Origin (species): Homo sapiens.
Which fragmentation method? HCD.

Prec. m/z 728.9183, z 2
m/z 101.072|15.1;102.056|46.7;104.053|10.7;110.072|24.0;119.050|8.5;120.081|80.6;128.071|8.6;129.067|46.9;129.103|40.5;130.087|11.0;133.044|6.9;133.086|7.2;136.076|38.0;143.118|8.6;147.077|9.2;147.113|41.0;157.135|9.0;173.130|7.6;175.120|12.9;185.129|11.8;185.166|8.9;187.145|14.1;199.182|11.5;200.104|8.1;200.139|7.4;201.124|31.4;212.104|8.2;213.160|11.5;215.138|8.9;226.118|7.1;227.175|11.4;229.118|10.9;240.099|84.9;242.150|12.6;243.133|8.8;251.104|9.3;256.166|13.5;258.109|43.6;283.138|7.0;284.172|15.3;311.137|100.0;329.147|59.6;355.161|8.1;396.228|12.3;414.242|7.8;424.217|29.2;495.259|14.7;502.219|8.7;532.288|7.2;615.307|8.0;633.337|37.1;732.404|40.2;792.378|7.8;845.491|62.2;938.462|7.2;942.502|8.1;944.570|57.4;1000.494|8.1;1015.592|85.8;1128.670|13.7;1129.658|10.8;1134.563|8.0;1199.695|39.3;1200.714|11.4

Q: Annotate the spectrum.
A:
147.113	y1
284.172	y2
532.288	y4
633.337	y5
732.404	y6
845.491	y7
1015.592	y9
1128.670	y10
258.109	b2
329.147	b3
129.103	y1-H2O
130.087	y1-NH3
414.242	y7-H2O++
240.099	b2-H2O
311.137	b3-H2O
424.217	b4-H2O
495.259	b5-H2O
102.056	a1
157.135	internal AL-CO
173.130	internal VT-CO
185.129	internal AL
185.166	internal VL-CO
200.104	internal QA
201.124	internal VT
213.160	internal VL
256.166	internal ALA
101.072	Imm-Q
110.072	Imm-H
120.081	Imm-F

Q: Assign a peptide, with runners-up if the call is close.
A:
1. EQALAVLVTTFHK | 99%

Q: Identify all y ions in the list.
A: y1, y2, y4, y5, y6, y7, y9 and y10.

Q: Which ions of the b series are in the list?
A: b2 and b3.

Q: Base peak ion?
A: m/z 311.137, ion b3-H2O, the first 3 residues (EQA), charge 1+ after loss of water.